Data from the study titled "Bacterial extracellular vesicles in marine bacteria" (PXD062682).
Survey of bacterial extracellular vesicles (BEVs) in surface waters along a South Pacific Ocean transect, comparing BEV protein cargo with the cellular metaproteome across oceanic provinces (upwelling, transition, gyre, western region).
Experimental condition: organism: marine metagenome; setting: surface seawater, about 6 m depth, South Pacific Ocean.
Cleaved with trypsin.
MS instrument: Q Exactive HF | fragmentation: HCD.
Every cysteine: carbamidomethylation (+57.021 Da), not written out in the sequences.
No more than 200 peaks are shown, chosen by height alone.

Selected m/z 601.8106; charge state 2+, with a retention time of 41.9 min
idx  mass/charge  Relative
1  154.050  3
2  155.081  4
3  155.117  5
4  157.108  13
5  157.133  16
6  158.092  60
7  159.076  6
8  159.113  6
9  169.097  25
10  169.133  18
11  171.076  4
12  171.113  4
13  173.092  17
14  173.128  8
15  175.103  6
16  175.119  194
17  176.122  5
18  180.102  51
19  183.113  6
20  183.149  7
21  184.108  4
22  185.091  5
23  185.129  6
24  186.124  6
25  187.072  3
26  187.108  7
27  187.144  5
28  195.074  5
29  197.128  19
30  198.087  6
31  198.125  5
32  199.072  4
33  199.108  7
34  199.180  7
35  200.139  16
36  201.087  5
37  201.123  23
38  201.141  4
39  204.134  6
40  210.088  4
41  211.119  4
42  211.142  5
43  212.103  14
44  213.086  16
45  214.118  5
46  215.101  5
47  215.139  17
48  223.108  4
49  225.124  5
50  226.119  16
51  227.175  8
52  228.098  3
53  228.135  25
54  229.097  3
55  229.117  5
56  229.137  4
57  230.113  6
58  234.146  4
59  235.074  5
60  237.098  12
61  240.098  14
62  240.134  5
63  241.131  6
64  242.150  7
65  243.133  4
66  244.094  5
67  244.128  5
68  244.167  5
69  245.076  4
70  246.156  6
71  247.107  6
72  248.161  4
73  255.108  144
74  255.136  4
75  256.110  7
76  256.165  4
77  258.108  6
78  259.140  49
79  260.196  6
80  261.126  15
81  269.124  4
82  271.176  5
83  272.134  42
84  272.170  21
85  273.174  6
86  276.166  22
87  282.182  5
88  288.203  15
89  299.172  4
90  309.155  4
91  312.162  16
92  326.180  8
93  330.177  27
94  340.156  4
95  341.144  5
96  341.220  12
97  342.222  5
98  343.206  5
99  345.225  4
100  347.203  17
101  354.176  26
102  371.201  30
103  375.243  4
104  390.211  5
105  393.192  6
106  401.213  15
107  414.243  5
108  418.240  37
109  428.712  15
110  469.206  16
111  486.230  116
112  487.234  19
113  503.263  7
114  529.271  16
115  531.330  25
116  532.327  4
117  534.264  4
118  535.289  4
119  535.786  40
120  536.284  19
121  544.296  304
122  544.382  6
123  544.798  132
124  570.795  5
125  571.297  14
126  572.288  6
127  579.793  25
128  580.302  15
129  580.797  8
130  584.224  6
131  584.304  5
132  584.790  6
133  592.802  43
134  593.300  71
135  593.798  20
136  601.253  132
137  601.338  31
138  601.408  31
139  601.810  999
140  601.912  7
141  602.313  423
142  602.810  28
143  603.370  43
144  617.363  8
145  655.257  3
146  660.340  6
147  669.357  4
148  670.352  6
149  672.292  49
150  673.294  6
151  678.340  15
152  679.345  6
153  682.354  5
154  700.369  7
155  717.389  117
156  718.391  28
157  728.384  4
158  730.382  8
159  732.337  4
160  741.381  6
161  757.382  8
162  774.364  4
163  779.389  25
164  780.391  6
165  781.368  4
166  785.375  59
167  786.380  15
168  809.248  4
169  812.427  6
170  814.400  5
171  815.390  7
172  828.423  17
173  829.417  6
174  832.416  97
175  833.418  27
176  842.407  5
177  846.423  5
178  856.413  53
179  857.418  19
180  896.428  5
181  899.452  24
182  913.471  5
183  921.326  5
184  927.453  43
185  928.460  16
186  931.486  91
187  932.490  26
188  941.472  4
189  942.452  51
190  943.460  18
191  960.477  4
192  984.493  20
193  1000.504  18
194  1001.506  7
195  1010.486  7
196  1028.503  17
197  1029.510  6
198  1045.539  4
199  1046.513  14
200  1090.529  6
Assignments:
- 175.119: y1
- 276.166: y2
- 390.211: y3
- 832.416: y7
- 931.486: y8
- 1046.513: y9
- 272.134: b2
- 371.201: b3
- 927.453: b8
- 1028.503: b9
- 157.108: y1-H2O
- 158.092: y1-NH3
- 259.140: y2-NH3
- 814.400: y7-H2O
- 815.390: y7-NH3
- 913.471: y8-H2O
- 255.108: b2-NH3
- 354.176: b3-NH3
- 1010.486: b9-H2O
- 343.206: a3
- 899.452: a8
- 1000.504: a9
- 592.802: precursor-H2O++
- 593.300: precursor-NH3++
- 601.810: precursor++
- 176.122: y1 iso1
- 256.110: b2-NH3 iso1
- 593.798: precursor-NH3++ iso1
- 602.313: precursor++ iso1
- 602.810: precursor++ iso2
- 833.418: y7 iso1
- 928.460: b8 iso1
- 932.490: y8 iso1
- 1001.506: a9 iso1
- 1029.510: b9 iso1
First choice: RDVIEAENTR, 98%
PTMs: none
Molecular formula: C48H83N17O19
Precursor error: +1.3 ppm
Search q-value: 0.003
Measured neutral mass: 1201.607 Da
Order taken from the database: I4-E7